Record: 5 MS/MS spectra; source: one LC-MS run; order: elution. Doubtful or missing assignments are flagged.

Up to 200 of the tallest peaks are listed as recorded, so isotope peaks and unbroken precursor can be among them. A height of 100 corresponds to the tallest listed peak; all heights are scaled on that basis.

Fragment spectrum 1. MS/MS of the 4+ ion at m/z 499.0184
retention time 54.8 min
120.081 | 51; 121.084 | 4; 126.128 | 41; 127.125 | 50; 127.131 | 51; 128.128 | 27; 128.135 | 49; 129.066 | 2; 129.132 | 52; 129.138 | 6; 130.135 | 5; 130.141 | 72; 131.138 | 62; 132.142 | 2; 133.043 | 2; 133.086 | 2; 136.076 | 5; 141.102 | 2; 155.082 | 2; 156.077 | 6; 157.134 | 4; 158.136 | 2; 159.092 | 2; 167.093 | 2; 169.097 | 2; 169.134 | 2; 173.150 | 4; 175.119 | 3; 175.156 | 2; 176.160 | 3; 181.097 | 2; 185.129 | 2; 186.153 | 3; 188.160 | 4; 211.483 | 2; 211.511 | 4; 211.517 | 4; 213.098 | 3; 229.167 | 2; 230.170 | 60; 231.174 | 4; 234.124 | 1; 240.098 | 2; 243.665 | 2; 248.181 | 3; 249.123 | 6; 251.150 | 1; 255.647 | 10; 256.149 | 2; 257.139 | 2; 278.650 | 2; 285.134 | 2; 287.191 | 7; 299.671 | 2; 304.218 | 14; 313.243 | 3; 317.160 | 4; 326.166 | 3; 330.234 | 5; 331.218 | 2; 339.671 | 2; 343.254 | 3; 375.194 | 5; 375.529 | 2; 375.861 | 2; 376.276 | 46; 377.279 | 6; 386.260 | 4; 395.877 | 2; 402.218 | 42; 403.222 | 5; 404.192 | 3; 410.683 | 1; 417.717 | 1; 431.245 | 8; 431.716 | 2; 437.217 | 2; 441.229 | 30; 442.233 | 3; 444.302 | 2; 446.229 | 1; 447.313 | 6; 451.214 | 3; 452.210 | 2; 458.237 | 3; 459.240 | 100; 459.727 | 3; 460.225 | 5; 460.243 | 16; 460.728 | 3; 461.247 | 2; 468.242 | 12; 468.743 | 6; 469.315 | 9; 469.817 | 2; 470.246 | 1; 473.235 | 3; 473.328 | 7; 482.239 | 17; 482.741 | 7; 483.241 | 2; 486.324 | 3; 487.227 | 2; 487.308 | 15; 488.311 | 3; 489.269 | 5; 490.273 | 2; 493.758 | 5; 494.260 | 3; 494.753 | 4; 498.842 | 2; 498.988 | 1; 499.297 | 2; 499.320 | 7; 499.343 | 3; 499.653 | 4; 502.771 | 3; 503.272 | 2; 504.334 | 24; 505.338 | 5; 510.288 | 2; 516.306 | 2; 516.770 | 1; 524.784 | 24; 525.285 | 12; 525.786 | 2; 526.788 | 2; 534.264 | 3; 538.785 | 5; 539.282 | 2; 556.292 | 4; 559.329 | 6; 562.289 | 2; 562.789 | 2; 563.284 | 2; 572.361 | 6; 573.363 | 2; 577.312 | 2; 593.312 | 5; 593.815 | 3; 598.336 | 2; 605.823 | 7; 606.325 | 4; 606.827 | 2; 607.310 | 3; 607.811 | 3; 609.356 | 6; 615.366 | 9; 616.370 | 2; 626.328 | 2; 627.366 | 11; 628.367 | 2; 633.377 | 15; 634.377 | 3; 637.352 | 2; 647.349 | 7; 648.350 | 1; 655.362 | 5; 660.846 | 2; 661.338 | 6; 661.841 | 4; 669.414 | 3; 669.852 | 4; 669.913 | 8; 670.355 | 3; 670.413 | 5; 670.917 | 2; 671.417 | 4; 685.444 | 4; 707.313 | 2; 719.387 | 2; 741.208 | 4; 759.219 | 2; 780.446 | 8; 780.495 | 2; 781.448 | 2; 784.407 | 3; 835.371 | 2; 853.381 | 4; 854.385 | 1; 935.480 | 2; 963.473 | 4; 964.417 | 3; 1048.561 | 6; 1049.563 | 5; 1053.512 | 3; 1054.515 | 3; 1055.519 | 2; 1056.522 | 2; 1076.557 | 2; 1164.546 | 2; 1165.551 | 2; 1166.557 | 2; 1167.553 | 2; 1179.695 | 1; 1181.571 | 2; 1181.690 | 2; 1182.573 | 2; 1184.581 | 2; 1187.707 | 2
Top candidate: unknown
Observed mass: 1992.044 Da

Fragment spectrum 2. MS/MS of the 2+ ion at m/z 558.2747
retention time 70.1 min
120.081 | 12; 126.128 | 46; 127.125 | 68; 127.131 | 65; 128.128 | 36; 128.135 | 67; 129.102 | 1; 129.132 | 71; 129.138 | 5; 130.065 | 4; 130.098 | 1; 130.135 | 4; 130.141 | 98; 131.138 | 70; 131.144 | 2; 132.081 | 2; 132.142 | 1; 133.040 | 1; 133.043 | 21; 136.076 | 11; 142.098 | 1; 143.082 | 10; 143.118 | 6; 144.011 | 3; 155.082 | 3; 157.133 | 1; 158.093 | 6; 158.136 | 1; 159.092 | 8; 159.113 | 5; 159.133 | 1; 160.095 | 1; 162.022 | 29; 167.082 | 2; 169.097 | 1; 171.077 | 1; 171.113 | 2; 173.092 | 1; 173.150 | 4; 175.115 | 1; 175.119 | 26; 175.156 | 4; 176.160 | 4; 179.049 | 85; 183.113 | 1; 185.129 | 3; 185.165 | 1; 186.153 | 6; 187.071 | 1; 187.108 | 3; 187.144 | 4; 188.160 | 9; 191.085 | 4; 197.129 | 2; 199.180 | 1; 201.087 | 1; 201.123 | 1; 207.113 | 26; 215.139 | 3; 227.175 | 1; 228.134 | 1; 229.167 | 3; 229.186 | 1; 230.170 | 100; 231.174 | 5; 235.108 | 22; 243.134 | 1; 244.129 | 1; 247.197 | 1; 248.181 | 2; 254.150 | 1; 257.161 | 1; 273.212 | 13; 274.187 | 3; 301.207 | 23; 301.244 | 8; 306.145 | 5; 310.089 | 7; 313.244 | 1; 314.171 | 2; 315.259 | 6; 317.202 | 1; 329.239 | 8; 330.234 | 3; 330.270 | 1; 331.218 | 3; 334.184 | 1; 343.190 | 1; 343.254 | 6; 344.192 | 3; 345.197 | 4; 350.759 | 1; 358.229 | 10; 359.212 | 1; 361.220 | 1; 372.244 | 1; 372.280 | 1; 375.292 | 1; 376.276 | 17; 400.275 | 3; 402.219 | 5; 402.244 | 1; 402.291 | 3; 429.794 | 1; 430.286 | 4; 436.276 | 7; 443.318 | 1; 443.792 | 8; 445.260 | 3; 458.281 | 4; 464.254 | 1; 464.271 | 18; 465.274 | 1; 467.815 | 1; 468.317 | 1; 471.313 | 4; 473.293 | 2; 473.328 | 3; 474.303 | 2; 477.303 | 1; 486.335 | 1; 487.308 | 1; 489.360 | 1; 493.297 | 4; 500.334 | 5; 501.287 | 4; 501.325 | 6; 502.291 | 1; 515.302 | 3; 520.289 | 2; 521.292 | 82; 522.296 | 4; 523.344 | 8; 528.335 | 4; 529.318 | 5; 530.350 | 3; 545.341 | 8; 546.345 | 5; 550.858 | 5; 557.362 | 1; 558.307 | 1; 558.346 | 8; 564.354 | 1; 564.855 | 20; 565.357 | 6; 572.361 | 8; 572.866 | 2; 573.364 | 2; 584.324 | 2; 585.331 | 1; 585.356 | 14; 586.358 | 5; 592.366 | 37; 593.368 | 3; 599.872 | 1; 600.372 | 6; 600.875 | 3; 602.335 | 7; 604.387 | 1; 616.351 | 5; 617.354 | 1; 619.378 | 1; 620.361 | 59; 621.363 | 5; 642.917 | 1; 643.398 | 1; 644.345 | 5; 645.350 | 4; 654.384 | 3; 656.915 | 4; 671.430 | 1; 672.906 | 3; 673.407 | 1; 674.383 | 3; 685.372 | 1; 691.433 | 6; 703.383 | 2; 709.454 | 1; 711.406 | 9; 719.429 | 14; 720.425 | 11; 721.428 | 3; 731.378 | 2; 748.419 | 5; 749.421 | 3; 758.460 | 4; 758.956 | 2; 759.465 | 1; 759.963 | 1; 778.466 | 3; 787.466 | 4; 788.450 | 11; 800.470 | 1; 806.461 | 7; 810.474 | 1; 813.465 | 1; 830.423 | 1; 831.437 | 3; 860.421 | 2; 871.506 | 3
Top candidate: (+229.16)-AYGVVSMC(+57.02) (prob. 99%)
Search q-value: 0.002; Observed mass: 1114.535 Da; Termini: one end was not made by the enzyme
Labelled peaks:
230.170	intact tag
130.141	tag reporter
179.049	y1
521.292	b3
129.132	tag reporter
131.138	tag reporter
127.125	tag reporter
128.135	tag reporter
127.131	tag reporter
620.361	b4
126.128	tag reporter
592.366	a4
128.128	tag reporter
301.207	b1
133.043	immonium C(cam)
464.271	b2
719.429	b5
273.212	a1
720.425	b5 iso1
136.076	immonium Y
788.450	b6-H2O
436.276	a2
310.089	y2
806.461	b6
691.433	a5
129.138	tag reporter
621.363	b4 iso1
231.174	intact tag iso1
130.135	tag reporter
493.297	a3
522.296	b3 iso1
721.428	b5 iso2
593.368	a4 iso1
778.466	a6
131.144	tag reporter
132.142	tag reporter iso1
465.274	b2 iso1

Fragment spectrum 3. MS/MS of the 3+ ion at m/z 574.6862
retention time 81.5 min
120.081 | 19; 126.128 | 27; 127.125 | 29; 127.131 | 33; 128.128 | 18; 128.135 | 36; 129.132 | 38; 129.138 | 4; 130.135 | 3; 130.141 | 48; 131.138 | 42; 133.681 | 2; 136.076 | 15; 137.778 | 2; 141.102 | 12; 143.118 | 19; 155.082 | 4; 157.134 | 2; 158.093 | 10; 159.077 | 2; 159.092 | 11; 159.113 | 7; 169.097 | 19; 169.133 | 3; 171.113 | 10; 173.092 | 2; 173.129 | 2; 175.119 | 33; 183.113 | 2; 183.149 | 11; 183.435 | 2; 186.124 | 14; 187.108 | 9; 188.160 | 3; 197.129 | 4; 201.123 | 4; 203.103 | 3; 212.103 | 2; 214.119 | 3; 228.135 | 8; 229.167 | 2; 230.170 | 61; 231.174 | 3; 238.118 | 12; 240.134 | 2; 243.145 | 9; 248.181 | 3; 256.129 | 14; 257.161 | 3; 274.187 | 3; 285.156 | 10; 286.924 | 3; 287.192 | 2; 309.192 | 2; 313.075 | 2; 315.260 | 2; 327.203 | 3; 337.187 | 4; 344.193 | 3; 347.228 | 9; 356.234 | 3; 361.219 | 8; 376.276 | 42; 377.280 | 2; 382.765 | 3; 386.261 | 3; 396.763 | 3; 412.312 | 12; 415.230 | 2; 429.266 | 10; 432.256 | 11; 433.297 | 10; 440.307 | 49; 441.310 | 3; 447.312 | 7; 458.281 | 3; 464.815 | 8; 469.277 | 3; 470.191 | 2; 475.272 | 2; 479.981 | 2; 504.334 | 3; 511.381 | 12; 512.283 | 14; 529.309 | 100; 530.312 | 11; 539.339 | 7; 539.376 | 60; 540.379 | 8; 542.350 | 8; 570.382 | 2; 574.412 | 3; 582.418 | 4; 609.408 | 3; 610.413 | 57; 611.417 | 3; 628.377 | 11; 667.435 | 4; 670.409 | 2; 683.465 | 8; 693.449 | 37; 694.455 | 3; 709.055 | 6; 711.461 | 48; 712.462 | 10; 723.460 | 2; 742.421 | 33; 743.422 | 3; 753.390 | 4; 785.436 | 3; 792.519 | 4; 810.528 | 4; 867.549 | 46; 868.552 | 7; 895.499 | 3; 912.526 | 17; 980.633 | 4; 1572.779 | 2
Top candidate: (+229.16)-PLVATVGLNVPASVR (prob. 99%)
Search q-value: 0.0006; Protein: Cytochrome b-c1 complex subunit Rieske, mitochondrial (Uqcrfs1, Q9CR68); Protein positions: 63-77; Observed mass: 1721.037 Da
Labelled peaks:
529.309	y5
230.170	intact tag
539.376	b3
610.413	b4
440.307	b2
711.461	b5
130.141	tag reporter
867.549	b7
131.138	tag reporter
129.132	tag reporter
693.449	b5-H2O
128.135	tag reporter
175.119	y1
742.421	y7
127.131	tag reporter
127.125	tag reporter
126.128	tag reporter
169.097	int. PA
143.118	int. VA-CO
128.128	tag reporter
912.526	y9
186.124	int. NV-CO
256.129	int. PAS
512.283	y5-NH3
511.381	a3
238.118	int. PAS-H2O
141.102	int. PA-CO
412.312	a2
432.256	y4
628.377	y6
530.312	y5 iso1
158.093	y1-NH3
712.462	b5 iso1
171.113	int. VA
285.156	int. GLN
187.108	int. SV
361.219	y3
228.135	int. LN
683.465	a5
540.379	b3 iso1
868.552	b7 iso1
159.113	int. SV-CO
792.519	b6-H2O
197.129	int. VP
810.528	b6
980.633	b8
582.418	a4
155.082	int. AT-H2O
201.123	int. TV
129.138	tag reporter
743.422	y7 iso1
327.203	int. LNV
895.499	y9-NH3
694.455	b5-H2O iso1
274.187	y2
257.161	y2-NH3
441.310	b2 iso1
214.119	int. NV
611.417	b4 iso1
130.135	tag reporter
231.174	intact tag iso1
344.193	y3-NH3
169.133	int. VP-CO
183.113	int. TV-H2O
173.129	int. TV-CO
415.230	y4-NH3
173.092	int. AT
159.077	int. AS

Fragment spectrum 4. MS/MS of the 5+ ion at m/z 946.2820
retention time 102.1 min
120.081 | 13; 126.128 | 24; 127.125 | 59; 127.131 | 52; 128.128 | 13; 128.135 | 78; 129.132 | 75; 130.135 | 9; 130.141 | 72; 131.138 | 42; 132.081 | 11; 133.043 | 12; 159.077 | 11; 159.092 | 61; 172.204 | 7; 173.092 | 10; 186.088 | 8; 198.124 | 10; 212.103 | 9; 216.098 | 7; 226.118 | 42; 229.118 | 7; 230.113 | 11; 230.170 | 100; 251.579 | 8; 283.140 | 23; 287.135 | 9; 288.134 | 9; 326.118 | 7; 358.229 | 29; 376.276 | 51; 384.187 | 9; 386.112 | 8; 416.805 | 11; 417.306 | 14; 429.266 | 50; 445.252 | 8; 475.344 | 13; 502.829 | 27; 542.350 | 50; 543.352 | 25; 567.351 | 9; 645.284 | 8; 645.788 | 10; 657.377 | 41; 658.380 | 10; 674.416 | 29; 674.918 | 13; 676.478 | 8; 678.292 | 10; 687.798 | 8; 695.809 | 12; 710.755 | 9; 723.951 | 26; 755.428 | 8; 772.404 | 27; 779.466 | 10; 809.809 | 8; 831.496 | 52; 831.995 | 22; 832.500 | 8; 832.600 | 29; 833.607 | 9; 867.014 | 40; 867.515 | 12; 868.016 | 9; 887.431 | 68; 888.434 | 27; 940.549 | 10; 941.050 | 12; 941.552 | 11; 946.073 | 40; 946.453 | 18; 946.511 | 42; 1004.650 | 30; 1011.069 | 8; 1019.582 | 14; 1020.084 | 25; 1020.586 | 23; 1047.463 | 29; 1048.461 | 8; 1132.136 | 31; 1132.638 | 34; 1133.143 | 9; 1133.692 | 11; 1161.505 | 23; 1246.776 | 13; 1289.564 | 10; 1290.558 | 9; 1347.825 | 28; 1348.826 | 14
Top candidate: (+229.16)-QAIDDDC(+57.02)NQTGQMTAGLLDWPQGTFASQVTLEGDK(+229.16)VK(+229.16) picked at isotope +2 (prob. 98%)
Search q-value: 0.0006; Observed mass: 4726.374 Da (M+2 peak)
Labelled peaks:
230.170	intact tag
128.135	tag reporter
129.132	tag reporter
130.141	tag reporter
887.431	b6
159.092	immonium W
127.125	tag reporter
831.496	y11(2+)
127.131	tag reporter
376.276	y1
429.266	b2
542.350	b3
226.118	int. PQ
131.138	tag reporter
657.377	b4
867.014	y12(2+)
1132.638	y17(2+) iso1
1132.136	y17(2+)
1004.650	y5
832.600	y3
674.416	y8(2+)
1047.463	b7
358.229	b1
1347.825	y8
502.829	y5(2+)
888.434	b6 iso1
772.404	b5
723.951	y9(2+)
543.352	b3 iso1
1020.084	y15(2+) iso1
126.128	tag reporter
283.140	int. PQG
1161.505	b8
1020.586	y15(2+) iso2
831.995	y11(2+) iso1
1019.582	y15(2+)
417.306	y3(2+) iso1
1348.826	y8 iso1
674.918	y8(2+) iso1
120.081	immonium F
475.344	y2
128.128	tag reporter
1246.776	y7
941.050	y13(2+) iso1
867.515	y12(2+) iso1
133.043	immonium C(cam)
416.805	y3(2+)
1133.692	y6
230.113	int. QT
159.077	int. TG
941.552	y13(2+) iso2
173.092	int. TA
1289.564	b9
658.380	b4 iso1
940.549	y13(2+)
779.466	y10-NH3(2+)
198.124	int. PQ-CO
212.103	int. QT-H2O
1133.143	y17(2+) iso2
567.351	y6(2+)
130.135	tag reporter
833.607	y3 iso1
384.187	int. PQGT
1290.558	b9 iso1
287.135	int. QTG
868.016	y12(2+) iso2
832.500	y11(2+) iso2
1048.461	b7 iso1
1011.069	y15-NH3(2+)
186.088	int. GQ
229.118	int. ID
216.098	int. SQ

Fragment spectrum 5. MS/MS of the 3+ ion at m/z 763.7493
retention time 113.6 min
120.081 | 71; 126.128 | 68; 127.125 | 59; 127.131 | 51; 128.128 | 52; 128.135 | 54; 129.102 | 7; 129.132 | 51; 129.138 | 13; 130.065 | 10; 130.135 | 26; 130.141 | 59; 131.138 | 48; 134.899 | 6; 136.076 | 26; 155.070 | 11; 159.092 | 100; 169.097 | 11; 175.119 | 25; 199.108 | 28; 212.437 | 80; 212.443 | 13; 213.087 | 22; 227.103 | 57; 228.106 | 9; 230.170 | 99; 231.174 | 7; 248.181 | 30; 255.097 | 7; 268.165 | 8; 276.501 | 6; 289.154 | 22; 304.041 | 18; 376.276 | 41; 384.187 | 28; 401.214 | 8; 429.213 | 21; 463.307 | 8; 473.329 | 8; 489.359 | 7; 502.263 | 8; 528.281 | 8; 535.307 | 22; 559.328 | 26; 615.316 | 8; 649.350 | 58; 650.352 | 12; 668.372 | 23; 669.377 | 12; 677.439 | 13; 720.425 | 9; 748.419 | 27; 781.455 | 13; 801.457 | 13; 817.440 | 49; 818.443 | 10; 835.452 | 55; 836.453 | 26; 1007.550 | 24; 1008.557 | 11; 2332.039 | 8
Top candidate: (+229.16)-FSANVSWLFPELPGLPER picked at isotope +1 (prob. 99%)
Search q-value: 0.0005; Protein: Putative hydroxypyruvate isomerase (Hyi, Q8R1F5); Protein positions: 6-23; Observed mass: 2288.226 Da (M+1 peak)
Labelled peaks:
159.092	immonium W
230.170	intact tag
120.081	immonium F
126.128	tag reporter
130.141	tag reporter
127.125	tag reporter
649.350	b4
227.103	int. PE
835.452	b6
128.135	tag reporter
128.128	tag reporter
127.131	tag reporter
129.132	tag reporter
817.440	b6-H2O
131.138	tag reporter
199.108	int. PE-CO
384.187	y3-NH3
748.419	b5
836.453	b6 iso1
130.135	tag reporter
175.119	y1
1007.550	y9
668.372	y6
535.307	b3
129.138	tag reporter
781.455	y7
669.377	y6 iso1
650.352	b4 iso1
1008.557	y9 iso1
818.443	b6-H2O iso1
228.106	int. PE iso1
720.425	a5
401.214	y3
268.165	int. LPG
231.174	intact tag iso1

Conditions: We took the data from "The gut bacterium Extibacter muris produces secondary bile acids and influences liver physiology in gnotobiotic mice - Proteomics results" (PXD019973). The biological source of the sample is Mus musculus. The sample: material: liver. Enzyme used for proteolysis: trypsin. Spectra were acquired on Q Exactive HF.